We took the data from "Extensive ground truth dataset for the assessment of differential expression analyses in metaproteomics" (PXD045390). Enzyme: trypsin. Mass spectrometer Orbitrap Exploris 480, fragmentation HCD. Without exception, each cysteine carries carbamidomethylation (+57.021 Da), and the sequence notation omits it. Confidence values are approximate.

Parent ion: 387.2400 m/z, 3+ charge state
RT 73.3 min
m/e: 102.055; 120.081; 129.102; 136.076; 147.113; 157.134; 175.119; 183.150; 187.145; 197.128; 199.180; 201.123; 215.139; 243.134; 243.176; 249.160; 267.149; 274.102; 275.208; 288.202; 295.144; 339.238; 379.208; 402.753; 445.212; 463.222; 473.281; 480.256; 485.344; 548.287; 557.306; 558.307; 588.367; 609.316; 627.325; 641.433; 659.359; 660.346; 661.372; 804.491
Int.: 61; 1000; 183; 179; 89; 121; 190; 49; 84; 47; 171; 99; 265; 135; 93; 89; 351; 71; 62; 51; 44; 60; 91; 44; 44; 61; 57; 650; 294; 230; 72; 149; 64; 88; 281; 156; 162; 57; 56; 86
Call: LELYGVPLKK, probability 0.99
Theoretical neutral mass: 1158.7012 Da | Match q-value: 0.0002 | Protein: Ferric uptake regulation protein (fur, O07315) | Protein positions: 130-139 | Protein's organism: Rhizobium leguminosarum | Neutral mass: 1158.698 Da | Stretches of unproven order: L1-E2, G5-V6, P7-L8
Assignments: y1 at 147.113, y2 at 275.208, y4 at 485.344, y4 2+ at 243.176, y6 at 641.433, y7 at 804.491, y7 2+ at 402.753, b2 at 243.134, y1-H2O at 129.102, a2 at 215.139, PLK internal at 339.238, ELYG internal at 463.222, imm. E at 102.055, imm. Y at 136.076